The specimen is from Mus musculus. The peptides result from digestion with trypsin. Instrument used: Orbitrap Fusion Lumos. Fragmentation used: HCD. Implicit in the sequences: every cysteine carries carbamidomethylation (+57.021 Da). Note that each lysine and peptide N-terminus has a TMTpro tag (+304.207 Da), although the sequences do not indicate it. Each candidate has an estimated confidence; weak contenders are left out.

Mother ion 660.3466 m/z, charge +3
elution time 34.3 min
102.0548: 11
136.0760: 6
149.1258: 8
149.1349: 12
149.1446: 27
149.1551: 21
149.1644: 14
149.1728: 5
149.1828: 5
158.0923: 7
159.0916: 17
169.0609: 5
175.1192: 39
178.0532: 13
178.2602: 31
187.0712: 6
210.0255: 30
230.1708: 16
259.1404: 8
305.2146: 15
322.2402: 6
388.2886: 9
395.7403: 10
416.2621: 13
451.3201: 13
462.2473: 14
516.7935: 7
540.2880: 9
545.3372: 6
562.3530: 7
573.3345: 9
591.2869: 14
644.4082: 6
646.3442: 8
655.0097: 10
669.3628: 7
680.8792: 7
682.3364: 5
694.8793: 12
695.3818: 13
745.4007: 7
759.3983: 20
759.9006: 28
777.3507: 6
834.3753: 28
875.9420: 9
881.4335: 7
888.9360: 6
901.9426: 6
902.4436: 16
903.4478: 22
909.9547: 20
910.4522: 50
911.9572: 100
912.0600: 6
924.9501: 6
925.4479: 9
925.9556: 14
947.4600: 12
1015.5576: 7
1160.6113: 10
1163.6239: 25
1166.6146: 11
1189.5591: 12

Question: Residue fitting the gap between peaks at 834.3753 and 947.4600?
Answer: Gap 113.0847: leucine or isoleucine (L/I), residue mass 113.0841.

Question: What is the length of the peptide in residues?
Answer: The peptide has 15 residues.

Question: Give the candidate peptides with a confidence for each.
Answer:
* TRVEGGQLGGEEWTR, secure

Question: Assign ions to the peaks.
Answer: 102.0548: Imm-E | 158.0923: y1-NH3 | 159.0916: Imm-W | 175.1192: y1 | 259.1404: y2-NH3 | 305.2146: tag ion | 395.7403: b4(2+) | 462.2473: y3 | 516.7935: b7(2+) | 545.3372: b2-NH3 | 573.3345: b8(2+) | 591.2869: y4 | 644.4082: b3-NH3 | 694.8793: b11(2+) | 695.3818: b11(2+) M+1 | 759.3983: b12(2+) | 759.9006: b12(2+) M+1 | 777.3507: y6 | 834.3753: y7 | 947.4600: y8 | 1015.5576: b7-NH3 | 1189.5591: y11

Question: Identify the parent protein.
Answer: SHC-transforming protein 1 (Shc1, P98083), residues 122 to 136.

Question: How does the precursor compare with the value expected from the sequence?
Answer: Theory gives m/z 660.3470; the error is then -0.7 ppm.

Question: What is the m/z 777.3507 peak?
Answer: The signal at m/z 777.3507 corresponds to y6, namely the last 6 residues (GEEWTR), charge 1+.